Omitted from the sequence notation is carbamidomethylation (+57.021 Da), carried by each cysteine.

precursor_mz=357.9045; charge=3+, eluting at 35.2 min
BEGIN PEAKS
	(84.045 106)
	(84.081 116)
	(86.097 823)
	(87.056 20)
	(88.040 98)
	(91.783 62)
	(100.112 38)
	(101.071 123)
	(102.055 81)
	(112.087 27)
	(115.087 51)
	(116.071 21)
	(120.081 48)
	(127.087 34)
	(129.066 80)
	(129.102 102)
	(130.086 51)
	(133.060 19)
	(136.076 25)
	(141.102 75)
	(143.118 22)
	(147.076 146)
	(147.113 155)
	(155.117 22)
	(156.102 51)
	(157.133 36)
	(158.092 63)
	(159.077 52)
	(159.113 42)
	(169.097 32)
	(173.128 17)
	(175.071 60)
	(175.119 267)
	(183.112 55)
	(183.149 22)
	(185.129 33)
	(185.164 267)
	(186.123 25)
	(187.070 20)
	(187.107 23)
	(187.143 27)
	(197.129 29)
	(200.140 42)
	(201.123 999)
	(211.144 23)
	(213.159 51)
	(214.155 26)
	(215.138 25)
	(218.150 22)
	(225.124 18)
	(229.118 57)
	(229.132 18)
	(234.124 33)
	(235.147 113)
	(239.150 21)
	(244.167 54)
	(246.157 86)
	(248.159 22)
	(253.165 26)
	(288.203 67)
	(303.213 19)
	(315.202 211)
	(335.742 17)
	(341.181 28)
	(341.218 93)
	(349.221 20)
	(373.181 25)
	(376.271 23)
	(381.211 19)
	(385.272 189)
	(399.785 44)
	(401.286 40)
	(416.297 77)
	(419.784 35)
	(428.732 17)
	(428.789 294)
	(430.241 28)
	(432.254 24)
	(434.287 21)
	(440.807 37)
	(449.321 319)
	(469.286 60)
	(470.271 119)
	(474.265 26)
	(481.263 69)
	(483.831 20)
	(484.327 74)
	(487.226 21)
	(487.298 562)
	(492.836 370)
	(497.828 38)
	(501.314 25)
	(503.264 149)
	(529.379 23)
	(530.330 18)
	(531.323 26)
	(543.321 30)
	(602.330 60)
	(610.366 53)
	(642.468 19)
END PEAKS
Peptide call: SSVRLLIRK
Assignment confidence: 0.99
Alternatives: none in contention
Molecular formula: C47H90N16O12
Monoisotopic mass: 1070.6924 Da
Precursor error: -0.7 ppm
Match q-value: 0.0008
Organism: Mus musculus
Ions assigned: imm L/I 86.097; y8++ 492.836; y7++ 449.321; y1 147.113; a2 147.076; imm K-NH3 84.081; y1-H2O 129.102; y3 416.297; y8-NH3++ 484.327; b2 175.071; y1-NH3 130.086; y6++ 399.785; y3-NH3++ 200.140; y7-NH3++ 440.807; b5 543.321; b4 430.241; imm R-NH3 112.087; y4 529.379; y8-H2O++ 483.831; y2 303.213; y5 642.468

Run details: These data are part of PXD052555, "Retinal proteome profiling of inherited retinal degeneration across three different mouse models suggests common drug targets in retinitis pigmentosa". Sample: Mus musculus. Experimental condition: material: retina; genotype: Pde6b rd10 homozygous; health: retinitis pigmentosa model; time: postnatal day 38; setting: dark rearing to postnatal day 28, then cyclic light rearing for 9 days; sex: female. Proteins were digested with trypsin. Tandem mass spectra were obtained on Q Exactive by means of HCD fragmentation.